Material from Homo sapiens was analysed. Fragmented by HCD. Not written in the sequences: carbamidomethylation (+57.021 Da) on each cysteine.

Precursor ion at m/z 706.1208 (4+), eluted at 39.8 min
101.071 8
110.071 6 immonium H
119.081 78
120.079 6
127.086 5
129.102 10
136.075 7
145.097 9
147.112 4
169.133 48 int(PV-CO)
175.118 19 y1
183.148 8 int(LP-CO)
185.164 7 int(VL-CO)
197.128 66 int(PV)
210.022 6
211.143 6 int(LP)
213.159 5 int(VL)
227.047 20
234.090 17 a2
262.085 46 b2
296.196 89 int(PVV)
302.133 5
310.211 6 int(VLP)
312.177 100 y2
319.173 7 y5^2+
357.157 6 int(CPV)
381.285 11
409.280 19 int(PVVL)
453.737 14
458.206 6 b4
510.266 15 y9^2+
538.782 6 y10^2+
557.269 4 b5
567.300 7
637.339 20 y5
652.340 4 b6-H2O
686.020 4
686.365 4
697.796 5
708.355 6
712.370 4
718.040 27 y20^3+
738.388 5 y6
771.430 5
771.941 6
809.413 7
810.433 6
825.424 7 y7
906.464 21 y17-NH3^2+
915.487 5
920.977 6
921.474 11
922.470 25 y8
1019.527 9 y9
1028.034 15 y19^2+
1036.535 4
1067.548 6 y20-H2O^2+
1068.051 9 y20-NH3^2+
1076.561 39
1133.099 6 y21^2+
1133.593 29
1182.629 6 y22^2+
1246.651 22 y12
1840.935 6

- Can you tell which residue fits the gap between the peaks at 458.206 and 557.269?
  Gap of 99.063 observed, consistent with residue mass 99.068 for valine (V).

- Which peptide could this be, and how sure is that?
  TCPVVLPPETRPLN[Deamidated]GLGPPSTPLDHR (high, 99%)

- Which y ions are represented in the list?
  y1, y2, y5, y6, y7, y8, y9, y10, y12, y19, y20, y21 and y22.

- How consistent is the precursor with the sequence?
  Error -1.8 ppm vs. calculated m/z 706.1221.